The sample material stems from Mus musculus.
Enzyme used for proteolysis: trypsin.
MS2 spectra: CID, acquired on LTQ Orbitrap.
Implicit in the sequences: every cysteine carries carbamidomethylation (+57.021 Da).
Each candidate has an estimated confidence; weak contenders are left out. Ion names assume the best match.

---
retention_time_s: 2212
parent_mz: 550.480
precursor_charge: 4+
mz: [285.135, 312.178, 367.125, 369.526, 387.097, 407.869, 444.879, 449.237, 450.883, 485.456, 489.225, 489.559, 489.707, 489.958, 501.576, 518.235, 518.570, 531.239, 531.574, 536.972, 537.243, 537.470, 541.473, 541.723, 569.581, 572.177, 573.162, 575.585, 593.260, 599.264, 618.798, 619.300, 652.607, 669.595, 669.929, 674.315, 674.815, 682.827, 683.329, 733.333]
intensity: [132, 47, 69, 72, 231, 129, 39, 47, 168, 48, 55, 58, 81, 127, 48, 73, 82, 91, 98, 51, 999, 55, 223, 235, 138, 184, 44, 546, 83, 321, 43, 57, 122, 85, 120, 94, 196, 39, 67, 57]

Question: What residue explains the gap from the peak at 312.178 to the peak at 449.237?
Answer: Here the gap is 137.059, a match for histidine (H) with its residue mass of 137.059.

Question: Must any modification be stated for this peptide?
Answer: No reportable modification.

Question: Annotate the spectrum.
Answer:
312.178: y2
369.526: y8+++
387.097: b3-NH3
407.869: y9+++
449.237: y3
450.883: y10+++
489.225: y11+++
489.559: y11+++ isotope
489.707: y16++++
489.958: y16++++ isotope
518.235: y12+++
518.570: y12+++ isotope
537.243: y13+++
572.177: b5-H2O
573.162: b5-NH3
575.585: y14+++
599.264: y15+++
652.607: y16+++
733.333: y11++

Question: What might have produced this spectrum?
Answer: QDCADGSDEDRVLCEHHR
How sure: 0.99
Not ruled out: none